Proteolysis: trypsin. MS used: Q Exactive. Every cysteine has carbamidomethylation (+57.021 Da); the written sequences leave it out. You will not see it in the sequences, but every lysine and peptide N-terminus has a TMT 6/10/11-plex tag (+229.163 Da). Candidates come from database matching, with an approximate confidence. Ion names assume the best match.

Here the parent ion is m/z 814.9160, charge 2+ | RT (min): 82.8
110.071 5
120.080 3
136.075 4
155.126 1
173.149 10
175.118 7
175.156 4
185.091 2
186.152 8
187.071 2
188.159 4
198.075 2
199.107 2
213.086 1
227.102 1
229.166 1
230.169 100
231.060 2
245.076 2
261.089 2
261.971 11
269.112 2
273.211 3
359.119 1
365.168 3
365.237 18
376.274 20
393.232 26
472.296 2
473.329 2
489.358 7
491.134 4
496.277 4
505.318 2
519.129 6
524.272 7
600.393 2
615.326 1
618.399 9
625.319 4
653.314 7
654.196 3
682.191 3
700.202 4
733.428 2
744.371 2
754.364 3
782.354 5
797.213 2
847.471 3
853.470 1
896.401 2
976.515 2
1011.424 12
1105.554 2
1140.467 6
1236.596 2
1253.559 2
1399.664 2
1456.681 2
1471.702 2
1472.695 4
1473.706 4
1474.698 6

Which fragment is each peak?
376.27 y1; 489.36 y2; 618.40 y3; 733.43 y4; 847.47 y5; 976.52 y6; 1105.55 y7; 1236.60 y8; 393.23 b1; 524.27 b2; 653.31 b3; 782.35 b4; 896.40 b5; 1011.42 b6; 1140.47 b7; 1253.56 b8; 600.39 y3-H2O; 365.24 a1; 496.28 a2; 625.32 a3; 754.36 a4; 359.12 internal-END; 136.08 imm. Y; 230.17 tag ion

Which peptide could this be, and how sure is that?
YMEENDQ(deam)LK
Estimated probability: 0.99
Could also be: none

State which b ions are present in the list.
b1, b2, b3, b4, b5, b6, b7 and b8.

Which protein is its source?
B-cell receptor-associated protein 31 (BCAP31, P51572), residues 150 to 158.

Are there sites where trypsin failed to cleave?
It has none.

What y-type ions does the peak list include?
y1, y2, y3, y4, y5, y6, y7 and y8.